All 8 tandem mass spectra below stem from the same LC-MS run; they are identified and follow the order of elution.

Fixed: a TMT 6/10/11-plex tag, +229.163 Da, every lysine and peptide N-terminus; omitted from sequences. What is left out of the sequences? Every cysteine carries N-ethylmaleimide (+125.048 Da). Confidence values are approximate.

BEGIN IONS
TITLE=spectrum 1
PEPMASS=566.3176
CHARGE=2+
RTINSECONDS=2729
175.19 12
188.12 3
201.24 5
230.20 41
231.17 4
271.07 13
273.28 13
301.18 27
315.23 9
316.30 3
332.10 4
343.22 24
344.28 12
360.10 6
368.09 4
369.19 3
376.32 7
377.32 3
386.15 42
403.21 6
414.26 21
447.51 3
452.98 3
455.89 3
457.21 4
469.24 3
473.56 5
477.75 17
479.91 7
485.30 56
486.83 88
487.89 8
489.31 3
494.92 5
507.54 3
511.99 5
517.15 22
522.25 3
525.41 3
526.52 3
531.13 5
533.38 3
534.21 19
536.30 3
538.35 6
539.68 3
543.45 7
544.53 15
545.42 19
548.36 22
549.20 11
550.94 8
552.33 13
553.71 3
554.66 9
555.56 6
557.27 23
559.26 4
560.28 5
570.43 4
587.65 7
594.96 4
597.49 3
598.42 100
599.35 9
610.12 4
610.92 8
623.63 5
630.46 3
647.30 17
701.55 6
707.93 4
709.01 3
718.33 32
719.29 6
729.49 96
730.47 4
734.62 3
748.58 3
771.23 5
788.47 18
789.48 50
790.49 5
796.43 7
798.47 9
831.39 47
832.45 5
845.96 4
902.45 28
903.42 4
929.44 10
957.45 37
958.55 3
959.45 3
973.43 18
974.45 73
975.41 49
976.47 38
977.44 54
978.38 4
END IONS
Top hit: ALAIMCR, high / ALALMCR, very low
I/L variants: identical fragment masses.
Assignments for the first candidate:
mz,ion
175.19,y1
403.21,y2
534.21,y3
647.30,y4
718.33,y5
831.39,y6
301.18,b1
414.26,b2
485.30,b3
598.42,b4
729.49,b5
957.45,b6
517.15,y3-NH3
273.28,a1
570.43,a4
386.15,a2 or y2-NH3
557.27,parent-H2O++
599.35,b4 isotope
719.29,y5 isotope
730.47,b5 isotope
832.45,y6 isotope
958.55,b6 isotope

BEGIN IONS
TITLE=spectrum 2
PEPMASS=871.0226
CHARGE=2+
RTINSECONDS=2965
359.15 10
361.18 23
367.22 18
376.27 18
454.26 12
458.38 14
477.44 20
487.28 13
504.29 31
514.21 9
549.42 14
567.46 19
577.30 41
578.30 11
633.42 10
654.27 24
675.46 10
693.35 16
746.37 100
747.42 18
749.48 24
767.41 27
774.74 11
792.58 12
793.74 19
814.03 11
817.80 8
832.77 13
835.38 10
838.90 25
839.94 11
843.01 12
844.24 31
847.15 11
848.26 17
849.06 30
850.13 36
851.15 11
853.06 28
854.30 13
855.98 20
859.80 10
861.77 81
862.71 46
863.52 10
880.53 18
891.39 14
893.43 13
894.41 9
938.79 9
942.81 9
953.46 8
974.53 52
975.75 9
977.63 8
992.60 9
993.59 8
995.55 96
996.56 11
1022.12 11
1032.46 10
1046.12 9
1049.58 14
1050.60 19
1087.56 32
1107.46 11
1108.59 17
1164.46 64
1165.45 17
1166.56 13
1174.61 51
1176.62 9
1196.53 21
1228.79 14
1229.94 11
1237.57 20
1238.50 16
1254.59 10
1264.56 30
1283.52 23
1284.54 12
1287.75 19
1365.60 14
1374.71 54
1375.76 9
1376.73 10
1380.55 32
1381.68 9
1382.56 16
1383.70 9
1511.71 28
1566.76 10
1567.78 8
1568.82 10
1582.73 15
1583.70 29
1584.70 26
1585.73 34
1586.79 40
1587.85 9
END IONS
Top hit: HSLSLLDLEQK, very high
Assignments:
mz,ion
376.27,y1
504.29,y2
633.42,y3
746.37,y4
974.53,y6
1087.56,y7
1174.61,y8
1287.75,y9
1374.71,y10
367.22,b1
454.26,b2
654.27,b4
767.41,b5
880.53,b6
995.55,b7
1108.59,b8
1237.57,b9
359.15,y1-NH3
487.28,y2-NH3
749.48,b5-H2O
861.77,parent-H2O++
747.42,y4 isotope
996.56,b7 isotope
1238.50,b9 isotope
1375.76,y10 isotope

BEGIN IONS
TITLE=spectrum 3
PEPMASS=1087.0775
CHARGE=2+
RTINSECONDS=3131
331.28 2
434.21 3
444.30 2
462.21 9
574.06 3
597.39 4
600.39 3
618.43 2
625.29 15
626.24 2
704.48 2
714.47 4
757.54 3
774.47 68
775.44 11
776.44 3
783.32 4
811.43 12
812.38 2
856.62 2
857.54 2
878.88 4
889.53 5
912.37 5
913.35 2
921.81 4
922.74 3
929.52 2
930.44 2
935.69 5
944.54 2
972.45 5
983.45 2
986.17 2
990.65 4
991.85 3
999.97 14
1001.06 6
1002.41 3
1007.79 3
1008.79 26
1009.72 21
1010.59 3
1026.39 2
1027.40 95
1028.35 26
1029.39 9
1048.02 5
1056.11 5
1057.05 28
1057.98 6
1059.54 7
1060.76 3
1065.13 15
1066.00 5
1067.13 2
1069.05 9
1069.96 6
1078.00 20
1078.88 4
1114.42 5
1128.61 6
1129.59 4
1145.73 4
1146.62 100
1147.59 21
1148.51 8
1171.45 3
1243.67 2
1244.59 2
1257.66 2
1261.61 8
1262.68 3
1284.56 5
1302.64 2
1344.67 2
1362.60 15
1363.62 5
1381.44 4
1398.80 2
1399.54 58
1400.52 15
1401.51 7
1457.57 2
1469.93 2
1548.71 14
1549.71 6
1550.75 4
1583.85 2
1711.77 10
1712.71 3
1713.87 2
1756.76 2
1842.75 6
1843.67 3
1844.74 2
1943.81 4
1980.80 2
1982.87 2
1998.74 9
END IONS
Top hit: TMYWTDSGLDKIER, very high
Assignments:
mz,ion
774.47,y4
889.53,y5
1002.41,y6
1059.54,y7
1146.62,y8
1261.61,y9
1362.60,y10
1548.71,y11
1711.77,y12
1842.75,y13
331.28,b1
462.21,b2
625.29,b3
811.43,b4
912.37,b5
1027.40,b6
1114.42,b7
1171.45,b8
1284.56,b9
1399.54,b10
1756.76,b11
999.97,b13++
1128.61,y8-H2O
1243.67,y9-H2O
1244.59,y9-NH3
1344.67,y10-H2O
444.30,b2-H2O
434.21,a2
597.39,a3
783.32,a4
1078.00,parent-H2O++
626.24,b3 isotope
775.44,y4 isotope
812.38,b4 isotope
913.35,b5 isotope
1028.35,b6 isotope
1147.59,y8 isotope
1262.68,y9 isotope
1363.62,y10 isotope
1400.52,b10 isotope
1549.71,y11 isotope
1712.71,y12 isotope
1843.67,y13 isotope

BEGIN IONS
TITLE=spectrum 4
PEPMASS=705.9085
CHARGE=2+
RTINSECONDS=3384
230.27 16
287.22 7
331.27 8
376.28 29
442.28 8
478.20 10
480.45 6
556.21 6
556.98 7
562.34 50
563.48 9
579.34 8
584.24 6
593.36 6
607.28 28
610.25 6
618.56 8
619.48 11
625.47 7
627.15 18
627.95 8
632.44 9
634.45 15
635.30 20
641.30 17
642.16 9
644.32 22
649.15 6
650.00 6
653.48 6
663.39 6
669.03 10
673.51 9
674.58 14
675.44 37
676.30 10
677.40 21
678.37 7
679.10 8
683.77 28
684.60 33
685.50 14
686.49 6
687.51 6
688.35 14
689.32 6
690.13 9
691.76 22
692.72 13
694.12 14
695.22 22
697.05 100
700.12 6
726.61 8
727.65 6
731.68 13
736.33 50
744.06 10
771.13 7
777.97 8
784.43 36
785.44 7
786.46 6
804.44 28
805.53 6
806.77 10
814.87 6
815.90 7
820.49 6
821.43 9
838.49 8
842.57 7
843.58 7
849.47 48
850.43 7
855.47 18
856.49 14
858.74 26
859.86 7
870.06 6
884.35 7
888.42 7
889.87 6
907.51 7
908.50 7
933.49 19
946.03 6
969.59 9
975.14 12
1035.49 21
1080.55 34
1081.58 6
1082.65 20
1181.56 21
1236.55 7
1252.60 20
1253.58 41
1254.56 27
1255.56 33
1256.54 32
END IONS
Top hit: TFEEIWK, very high
Assignments:
mz,ion
376.28,y1
562.34,y2
675.44,y3
804.44,y4
933.49,y5
1080.55,y6
331.27,b1
478.20,b2
607.28,b3
736.33,b4
849.47,b5
1035.49,b6
579.34,a3
821.43,a5
697.05,parent-H2O++
563.48,y2 isotope
676.30,y3 isotope
805.53,y4 isotope
850.43,b5 isotope
1081.58,y6 isotope

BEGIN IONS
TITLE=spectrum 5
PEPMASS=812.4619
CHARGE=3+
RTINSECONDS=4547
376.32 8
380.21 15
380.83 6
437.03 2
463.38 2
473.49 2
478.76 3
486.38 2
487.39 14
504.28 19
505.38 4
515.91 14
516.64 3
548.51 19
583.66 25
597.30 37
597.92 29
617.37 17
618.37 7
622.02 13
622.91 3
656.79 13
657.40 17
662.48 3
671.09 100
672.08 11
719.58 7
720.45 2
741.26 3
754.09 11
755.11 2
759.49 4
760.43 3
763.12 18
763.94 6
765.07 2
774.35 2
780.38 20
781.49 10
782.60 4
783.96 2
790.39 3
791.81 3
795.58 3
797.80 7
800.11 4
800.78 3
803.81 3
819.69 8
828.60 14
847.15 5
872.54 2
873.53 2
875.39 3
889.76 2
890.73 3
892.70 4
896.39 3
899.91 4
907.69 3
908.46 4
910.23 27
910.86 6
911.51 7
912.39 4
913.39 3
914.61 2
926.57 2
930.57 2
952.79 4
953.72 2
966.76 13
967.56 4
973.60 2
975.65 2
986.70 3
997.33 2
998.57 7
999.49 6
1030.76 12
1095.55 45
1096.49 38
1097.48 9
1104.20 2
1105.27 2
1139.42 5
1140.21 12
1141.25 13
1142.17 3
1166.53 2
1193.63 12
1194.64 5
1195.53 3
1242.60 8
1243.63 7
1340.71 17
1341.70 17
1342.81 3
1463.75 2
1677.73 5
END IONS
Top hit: KGDITGYFPSMYLQK, very high
Assignments:
mz,ion
376.32,y1
504.28,y2
617.37,y3
780.38,y4
911.51,y5
998.57,y6
1095.55,y7
548.51,y7++
1242.60,y8
622.02,y8++
896.39,y13++
759.49,b3
380.21,b3++
872.54,b4
973.60,b5
487.39,b5++
515.91,b6++
1193.63,b7
597.30,b7++
1340.71,b8
671.09,b8++
763.12,b10++
828.60,b11++
910.23,b12++
966.76,b13++
1030.76,b14++
754.09,b10-H2O++
505.38,y2 isotope
618.37,y3 isotope
781.49,y4 isotope
912.39,y5 isotope
1096.49,y7 isotope
1194.64,b7 isotope
1243.63,y8 isotope
1341.70,b8 isotope

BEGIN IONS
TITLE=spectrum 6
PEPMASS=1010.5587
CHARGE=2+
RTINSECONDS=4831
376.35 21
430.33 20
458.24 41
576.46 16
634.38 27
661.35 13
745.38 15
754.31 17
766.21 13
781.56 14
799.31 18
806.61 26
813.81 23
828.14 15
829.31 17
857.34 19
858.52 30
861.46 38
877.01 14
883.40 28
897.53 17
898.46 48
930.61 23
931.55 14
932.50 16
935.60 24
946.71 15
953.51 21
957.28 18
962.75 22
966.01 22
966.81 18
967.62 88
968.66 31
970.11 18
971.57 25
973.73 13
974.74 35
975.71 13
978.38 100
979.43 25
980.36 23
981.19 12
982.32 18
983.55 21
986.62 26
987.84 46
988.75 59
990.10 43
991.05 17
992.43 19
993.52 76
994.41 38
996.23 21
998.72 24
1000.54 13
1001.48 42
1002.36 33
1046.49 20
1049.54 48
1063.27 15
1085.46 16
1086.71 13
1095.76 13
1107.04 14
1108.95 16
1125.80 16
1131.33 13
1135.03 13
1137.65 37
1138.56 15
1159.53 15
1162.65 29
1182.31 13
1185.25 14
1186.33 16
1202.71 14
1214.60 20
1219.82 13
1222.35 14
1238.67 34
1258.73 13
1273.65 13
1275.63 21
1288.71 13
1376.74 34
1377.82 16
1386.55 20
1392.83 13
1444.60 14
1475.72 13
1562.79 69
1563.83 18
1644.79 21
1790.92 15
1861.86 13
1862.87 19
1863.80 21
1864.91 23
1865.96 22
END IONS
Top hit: CSVTLLNETESLK, very high
Assignments:
mz,ion
376.35,y1
576.46,y3
806.61,y5
935.60,y6
1049.54,y7
1162.65,y8
1275.63,y9
1376.74,y10
1475.72,y11
1562.79,y12
458.24,b1
745.38,b4
858.52,b5
971.57,b6
1085.46,b7
1214.60,b8
1444.60,b10
1644.79,b12
1258.73,y9-NH3
953.51,b6-H2O
1001.48,parent-H2O++
1377.82,y10 isotope
1563.83,y12 isotope

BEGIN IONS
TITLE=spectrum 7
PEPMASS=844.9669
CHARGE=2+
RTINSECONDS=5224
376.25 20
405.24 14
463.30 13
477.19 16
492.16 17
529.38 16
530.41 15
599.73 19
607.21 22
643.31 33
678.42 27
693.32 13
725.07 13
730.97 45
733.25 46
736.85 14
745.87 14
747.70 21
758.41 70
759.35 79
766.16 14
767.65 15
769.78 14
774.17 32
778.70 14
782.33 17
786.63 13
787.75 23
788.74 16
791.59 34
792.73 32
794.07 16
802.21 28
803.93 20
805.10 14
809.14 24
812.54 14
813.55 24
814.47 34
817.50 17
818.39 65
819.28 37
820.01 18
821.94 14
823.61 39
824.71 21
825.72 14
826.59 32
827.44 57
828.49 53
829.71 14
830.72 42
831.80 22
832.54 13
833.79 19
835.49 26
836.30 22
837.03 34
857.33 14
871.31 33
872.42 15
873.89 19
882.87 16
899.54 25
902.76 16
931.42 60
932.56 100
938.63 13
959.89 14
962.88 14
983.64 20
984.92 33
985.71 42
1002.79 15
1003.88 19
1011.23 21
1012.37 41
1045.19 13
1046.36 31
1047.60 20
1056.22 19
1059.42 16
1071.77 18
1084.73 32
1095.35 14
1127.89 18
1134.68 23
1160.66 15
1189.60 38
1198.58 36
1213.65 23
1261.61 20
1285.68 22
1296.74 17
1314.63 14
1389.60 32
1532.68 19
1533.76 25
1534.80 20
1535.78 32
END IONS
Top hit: AGATLDILVENMGR, high
Assignments:
mz,ion
477.19,y4
818.39,y7
931.42,y8
1046.36,y9
643.31,b5
758.41,b6
1314.63,y12-NH3
819.28,y7 isotope

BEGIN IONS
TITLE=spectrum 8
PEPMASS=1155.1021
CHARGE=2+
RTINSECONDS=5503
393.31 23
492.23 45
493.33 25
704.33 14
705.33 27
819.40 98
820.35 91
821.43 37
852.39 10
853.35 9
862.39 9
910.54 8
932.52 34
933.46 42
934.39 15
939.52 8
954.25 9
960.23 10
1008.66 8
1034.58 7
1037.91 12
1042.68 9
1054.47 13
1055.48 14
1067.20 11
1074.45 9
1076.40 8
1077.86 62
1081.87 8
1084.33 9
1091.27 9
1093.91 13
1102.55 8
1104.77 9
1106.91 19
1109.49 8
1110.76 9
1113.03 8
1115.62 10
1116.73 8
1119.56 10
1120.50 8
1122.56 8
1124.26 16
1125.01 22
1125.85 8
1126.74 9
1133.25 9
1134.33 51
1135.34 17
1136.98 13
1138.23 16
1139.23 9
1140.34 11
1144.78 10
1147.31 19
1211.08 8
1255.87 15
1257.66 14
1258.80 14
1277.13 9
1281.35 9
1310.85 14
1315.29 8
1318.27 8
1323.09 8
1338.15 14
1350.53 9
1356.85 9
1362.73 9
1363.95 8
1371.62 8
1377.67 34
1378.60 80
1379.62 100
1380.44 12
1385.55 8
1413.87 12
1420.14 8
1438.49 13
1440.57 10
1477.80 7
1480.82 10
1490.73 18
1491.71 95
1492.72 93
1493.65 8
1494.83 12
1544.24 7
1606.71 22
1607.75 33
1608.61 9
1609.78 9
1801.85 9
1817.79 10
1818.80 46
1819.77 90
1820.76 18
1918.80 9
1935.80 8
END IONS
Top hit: YVPDDIPNINSTCFK, high
Assignments:
mz,ion
852.39,y4
939.52,y5
1377.67,y9
1490.73,y10
1817.79,y13
393.31,b1
492.23,b2
704.33,b4
819.40,b5
932.52,b6
1115.62,a8

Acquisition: The sample was sourced from Mus musculus. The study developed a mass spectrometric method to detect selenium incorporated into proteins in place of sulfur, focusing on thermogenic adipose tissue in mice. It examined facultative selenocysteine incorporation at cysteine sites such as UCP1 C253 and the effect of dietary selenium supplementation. Proteins were proteolysed with trypsin. Data were collected with CID fragmentation on LTQ Orbitrap Velos. Fragment masses are of low resolution, good to about 0.5 m/z.